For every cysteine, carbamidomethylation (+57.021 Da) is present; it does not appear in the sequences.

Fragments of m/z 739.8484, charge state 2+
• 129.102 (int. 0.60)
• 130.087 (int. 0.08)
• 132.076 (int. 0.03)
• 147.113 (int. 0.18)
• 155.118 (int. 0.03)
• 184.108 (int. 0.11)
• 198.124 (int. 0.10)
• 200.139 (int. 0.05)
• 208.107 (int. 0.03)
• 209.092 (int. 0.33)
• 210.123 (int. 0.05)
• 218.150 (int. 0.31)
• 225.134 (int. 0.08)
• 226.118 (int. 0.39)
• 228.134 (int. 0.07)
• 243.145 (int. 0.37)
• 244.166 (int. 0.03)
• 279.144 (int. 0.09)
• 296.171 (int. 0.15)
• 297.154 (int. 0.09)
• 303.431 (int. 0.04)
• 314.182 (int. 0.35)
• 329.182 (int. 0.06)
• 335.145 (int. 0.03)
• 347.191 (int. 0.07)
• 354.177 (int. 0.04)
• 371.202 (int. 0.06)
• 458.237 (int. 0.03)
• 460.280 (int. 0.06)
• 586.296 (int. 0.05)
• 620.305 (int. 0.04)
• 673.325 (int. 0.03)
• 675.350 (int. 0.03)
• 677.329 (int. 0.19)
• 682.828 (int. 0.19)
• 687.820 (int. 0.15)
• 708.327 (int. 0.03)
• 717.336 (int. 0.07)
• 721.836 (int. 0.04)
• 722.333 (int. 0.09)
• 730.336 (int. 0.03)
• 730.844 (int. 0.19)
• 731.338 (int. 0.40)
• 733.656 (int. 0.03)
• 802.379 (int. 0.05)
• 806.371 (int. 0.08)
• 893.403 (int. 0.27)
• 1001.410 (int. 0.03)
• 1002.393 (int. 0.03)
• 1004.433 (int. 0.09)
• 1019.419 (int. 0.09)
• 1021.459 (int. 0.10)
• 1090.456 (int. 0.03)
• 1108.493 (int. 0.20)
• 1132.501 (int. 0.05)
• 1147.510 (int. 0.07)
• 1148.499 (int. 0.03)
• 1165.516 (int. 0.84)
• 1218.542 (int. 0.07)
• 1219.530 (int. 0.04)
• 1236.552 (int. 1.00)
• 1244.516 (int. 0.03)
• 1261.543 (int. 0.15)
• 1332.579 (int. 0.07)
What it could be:
#1 NKAGSQSEGCLEAK: high, 99%
Mods: only the fixed ones
Elemental formula: C58H99N19O24S
Monoisotopic mass: 1477.6831 Da
Backbone bonds with an ion: 13 of 13
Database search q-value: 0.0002
Precursor neutral mass: 1477.682 Da
Order taken from the database: none
Labelled peaks:
mz,ion
129.102,y1-18
130.087,y1-17
147.113,y1
200.139,y2-18
218.150,y2
225.134,b2-18
226.118,b2-17
243.145,b2
296.171,b3-18
297.154,b3-17
314.182,b3
329.182,y3-18
347.191,y3
354.177,b4-17
371.202,b4
458.237,b5
460.280,y4
586.296,b6
620.305,y5
673.325,b7
677.329,y6
682.828,y13(2+)
730.844,parent-18(2+)
731.338,parent-17(2+)
802.379,b8
806.371,y7
893.403,y8
1001.410,b10-18
1002.393,b10-17
1004.433,y9-17
1019.419,b10
1021.459,y9
1108.493,y10
1132.501,b11
1147.510,y11-18
1148.499,y11-17
1165.516,y11
1218.542,y12-18
1219.530,y12-17
1236.552,y12
1244.516,b12-17
1261.543,b12
1332.579,b13

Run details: enzyme=trypsin. Acquired with HCD fragmentation.